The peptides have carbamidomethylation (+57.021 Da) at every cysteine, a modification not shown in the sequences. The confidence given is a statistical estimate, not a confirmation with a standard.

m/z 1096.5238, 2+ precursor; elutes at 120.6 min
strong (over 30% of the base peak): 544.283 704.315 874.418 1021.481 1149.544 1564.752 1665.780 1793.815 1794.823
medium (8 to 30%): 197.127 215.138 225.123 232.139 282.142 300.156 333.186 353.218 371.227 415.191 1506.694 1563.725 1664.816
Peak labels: 215.138: a2, 225.123: b2-18, 232.139: y2, 282.142: b3-18, 300.156: b3, 333.186: y3, 544.283: y5, 704.315: y6, 874.418: y8, 1021.481: y9, 1149.544: y10, 1506.694: y14, 1563.725: y15, 1793.815: y17, 1794.823: y17+i
Top candidate: EIGVETGGSNVQFGICPNTGR, 99%
Formula: C91H146N28O33S
Calculated monoisotopic mass: 2191.0328 Da
Error: +0.1 ppm
Share of listed intensity explained: 76%
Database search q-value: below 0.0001
From protein: Carbamoyl phosphate synthase large chain (carB, P38100)
Location: 274-294
Organism: Pseudomonas aeruginosa
Residues the ladder does not order: E1-G3, E5-T6, G8-V11, G14-I15, P17-N18, G20-R21

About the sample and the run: The analysed material came from Pseudomonas aeruginosa PAO1. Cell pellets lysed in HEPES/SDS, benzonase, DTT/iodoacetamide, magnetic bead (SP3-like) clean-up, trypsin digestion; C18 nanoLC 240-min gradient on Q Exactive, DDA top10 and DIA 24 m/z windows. Experimental condition: material: cells; medium: M9 minimal medium; time: 16 h (mid-log phase). Enzyme used for proteolysis: trypsin. Measured on Q Exactive.